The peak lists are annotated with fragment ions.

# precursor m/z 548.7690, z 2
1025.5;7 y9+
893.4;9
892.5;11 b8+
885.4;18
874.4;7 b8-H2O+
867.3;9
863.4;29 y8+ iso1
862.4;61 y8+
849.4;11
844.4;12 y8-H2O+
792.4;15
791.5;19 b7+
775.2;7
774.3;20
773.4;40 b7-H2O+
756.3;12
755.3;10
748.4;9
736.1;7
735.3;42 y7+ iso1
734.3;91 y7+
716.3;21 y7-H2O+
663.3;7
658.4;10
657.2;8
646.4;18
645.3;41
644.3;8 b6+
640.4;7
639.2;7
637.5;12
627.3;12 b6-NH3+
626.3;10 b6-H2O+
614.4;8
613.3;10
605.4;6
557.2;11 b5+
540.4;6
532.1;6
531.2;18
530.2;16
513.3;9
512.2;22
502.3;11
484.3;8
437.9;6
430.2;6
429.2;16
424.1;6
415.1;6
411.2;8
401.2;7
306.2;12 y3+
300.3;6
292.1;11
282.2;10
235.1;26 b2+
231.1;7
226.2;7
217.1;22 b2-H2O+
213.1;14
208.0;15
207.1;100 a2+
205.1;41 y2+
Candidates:
1. AYKPPSFTDA, 0.99
Mods: none | Elemental formula: C51H73N11O16 | Calculated mass: 1095.5237 Da | Mass error: -0.2 ppm | Cleavages seen: 7 of 9 | Precursor neutral mass: 1095.523 Da | Specificity: one end was not made by the enzyme

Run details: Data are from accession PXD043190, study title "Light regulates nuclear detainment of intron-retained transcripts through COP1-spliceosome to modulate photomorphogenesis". Sample source (organism): Arabidopsis thaliana. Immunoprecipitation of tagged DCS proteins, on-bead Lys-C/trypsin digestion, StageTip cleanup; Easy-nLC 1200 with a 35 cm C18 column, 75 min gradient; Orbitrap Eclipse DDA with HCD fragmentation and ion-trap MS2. The sample: genotype: DCS5 overexpression (YFP tag); treatment: immunoprecipitation bait DCS5 (YFP tag). The sample was digested using trypsin. The data were collected using HCD fragmentation. Fragments were measured at unit resolution, so match them within 0.5 m/z.